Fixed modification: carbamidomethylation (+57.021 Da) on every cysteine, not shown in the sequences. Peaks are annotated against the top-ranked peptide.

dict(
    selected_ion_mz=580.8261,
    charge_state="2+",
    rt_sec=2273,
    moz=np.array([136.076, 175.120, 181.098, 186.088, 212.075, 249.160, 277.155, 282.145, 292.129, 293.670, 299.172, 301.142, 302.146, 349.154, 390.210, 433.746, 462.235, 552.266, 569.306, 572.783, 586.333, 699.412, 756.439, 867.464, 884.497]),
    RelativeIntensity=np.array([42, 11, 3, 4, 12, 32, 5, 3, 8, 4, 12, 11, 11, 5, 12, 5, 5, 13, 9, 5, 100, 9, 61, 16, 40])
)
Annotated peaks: 175.12 (y1+ +R) | 390.21 (y3+ +SQ) | 586.33 (y5+ +PV) | 293.67 (y5++) | 699.41 (y6+ +L) | 756.44 (y7+ +G) | 884.50 (y8+ +Q) | 277.16 (b2+ +LY) | 462.24 (b4+ +QG) | 569.31 (y5-NH3+) | 867.46 (y8-NH3+) | 433.75 (y8-H2O++) | 249.16 (a2+) | 186.09 (int QG) | 292.13 (int YQ) | 299.17 (int QGL) | 349.15 (int YQG) | 136.08 (imm(Y))
Proposed sequence: LYQGLPVSQR
Chance of being right: 99%
Modified residues: none; Monoisotopic mass: 1159.6350 Da; Intensity explained: 87%; Bonds covered: 6 of 9; Source protein: Methyltransferase type 11 domain-containing protein (BruAb1_1962, Q57AR8); Protein's organism: Brucella abortus; Order taken from the database: L1-Y2, P6-V7, S8-Q9

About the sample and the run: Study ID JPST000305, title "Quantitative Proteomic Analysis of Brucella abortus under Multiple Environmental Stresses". Taxonomy: Brucella abortus. The sample: strain: 104-M; material: cells. Digestion: trypsin. Spectra were acquired on Q Exactive.